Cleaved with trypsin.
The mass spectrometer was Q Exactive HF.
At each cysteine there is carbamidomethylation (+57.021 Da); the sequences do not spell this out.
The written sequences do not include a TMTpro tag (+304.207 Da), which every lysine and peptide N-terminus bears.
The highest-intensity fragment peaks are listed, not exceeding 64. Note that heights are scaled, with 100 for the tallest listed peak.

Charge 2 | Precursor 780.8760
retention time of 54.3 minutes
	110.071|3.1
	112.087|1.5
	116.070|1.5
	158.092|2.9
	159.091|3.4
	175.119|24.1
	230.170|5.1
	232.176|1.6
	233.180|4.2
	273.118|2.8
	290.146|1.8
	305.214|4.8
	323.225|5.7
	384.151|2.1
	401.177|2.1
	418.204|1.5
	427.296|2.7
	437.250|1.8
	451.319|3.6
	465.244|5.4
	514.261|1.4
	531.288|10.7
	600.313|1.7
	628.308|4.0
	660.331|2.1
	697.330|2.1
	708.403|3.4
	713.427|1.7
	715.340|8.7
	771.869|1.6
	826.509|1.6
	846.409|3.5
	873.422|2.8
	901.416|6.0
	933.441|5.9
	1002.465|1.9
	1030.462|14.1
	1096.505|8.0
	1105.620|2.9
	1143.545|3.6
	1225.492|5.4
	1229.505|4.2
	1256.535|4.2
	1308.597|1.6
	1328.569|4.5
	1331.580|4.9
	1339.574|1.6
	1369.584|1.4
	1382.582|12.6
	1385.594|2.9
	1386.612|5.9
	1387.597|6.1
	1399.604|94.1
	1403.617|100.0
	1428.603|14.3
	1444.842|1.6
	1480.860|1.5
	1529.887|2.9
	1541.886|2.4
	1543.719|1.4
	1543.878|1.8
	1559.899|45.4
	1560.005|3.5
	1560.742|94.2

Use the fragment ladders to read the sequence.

The precursor is at m/z 780.8760, its charge is 2+, and its neutral mass is 1559.737 Da.

y-ion ladder, read starting at the C-terminus, from H2O plus a proton (19.018):
y1 175.119: +156.101 = R
y2 290.146: +115.027 = D
y3 418.204: +128.058 = Q
y4 531.288: +113.084 = L/I
y5 660.331: +129.043 = E
y6 846.409: +186.078 = W
y7 933.441: +87.032 = S
y8 1096.505: +163.064 = Y
Delta (MH+ - last y): 464.24 = C(+57.02) with the terminal +304.21

Stepping through the b ions from the N-terminus, beginning from a proton (1.007):
b1 465.244: +464.237 = C(+57.02) with the terminal +304.21
b2 628.308: +163.064 = Y
b3 715.340: +87.032 = S
b4 901.416: +186.076 = W
b5 1030.462: +129.046 = E
b6 1143.545: +113.083 = L/I
Remaining mass between the last b ion and MH+ - H2O: 399.19 = an open gap

The spectrum is assigned to CYSWELQDR, calculated mass 1559.736 Da. The ladders do not distinguish L from I.

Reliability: 0.99
Fragment annotation: 112.087 (imm R-NH3), 158.092 (y1-NH3), 159.091 (imm W), 175.119 (y1), 273.118 (y2-NH3), 290.146 (y2), 305.214 (intact tag), 401.177 (y3-NH3), 418.204 (y3), 437.250 (a1), 465.244 (b1), 514.261 (y4-NH3), 531.288 (y4), 600.313 (a2), 628.308 (b2), 660.331 (y5), 697.330 (b3-H2O), 715.340 (b3), 771.869 (precursor-H2O(2+)), 846.409 (y6), 873.422 (a4), 901.416 (b4), 933.441 (y7), 1002.465 (a5), 1030.462 (b5), 1096.505 (y8), 1143.545 (b6), 1560.742 (precursor)